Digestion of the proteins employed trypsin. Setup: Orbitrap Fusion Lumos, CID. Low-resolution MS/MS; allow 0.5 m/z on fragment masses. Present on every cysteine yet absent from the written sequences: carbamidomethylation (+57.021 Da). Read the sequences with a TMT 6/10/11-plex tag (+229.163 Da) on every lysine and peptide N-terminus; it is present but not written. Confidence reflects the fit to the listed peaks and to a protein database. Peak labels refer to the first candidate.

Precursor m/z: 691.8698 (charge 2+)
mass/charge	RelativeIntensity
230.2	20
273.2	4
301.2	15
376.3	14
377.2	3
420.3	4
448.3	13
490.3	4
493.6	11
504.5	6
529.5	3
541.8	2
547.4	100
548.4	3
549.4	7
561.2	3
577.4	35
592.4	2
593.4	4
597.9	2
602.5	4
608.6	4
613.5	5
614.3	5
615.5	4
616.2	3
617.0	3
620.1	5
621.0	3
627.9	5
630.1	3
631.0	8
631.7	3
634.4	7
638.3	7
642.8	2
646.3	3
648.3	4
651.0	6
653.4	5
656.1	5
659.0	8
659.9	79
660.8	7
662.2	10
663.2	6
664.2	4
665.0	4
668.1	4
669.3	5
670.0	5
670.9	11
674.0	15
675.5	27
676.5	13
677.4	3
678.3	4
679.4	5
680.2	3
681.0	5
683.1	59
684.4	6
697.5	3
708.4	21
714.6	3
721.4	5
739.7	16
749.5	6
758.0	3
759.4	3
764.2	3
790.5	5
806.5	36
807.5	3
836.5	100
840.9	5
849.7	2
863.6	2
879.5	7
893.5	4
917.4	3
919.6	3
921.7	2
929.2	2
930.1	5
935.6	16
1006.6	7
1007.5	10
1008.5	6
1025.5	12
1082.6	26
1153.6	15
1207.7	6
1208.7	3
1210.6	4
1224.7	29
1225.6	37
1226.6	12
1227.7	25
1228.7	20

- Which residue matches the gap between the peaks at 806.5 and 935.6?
  The gap amounts to 129.1; the matching residue is glutamate (E) at residue mass 129.0.

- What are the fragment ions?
  273.2  a(1)+
301.2  b(1)+
376.3  y(1)+
377.2  y(1)+ isotope
420.3  a(2)+
448.3  b(2)+
490.3  y(2)+
547.4  y(3)+
548.4  y(3)+ isotope
549.4  a(3)+
577.4  b(3)+
634.4  b(4)+
683.1  precursor-H2O++
721.4  b(5)+
749.5  y(5)+
806.5  y(6)+
807.5  y(6)+ isotope
836.5  b(6)+
893.5  b(7)+
935.6  y(7)+
1007.5  b(8)+
1008.5  b(8)+ isotope
1082.6  y(8)+

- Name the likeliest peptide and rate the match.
  AFEGSDGNK
How sure: secure

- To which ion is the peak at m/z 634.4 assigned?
  It is b(4)+ at m/z 634.4: the first 4 residues (AFEG), charge 1+.

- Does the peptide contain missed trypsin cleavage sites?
  It has none.

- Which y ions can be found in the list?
  y1, y2, y3, y5, y6, y7 and y8.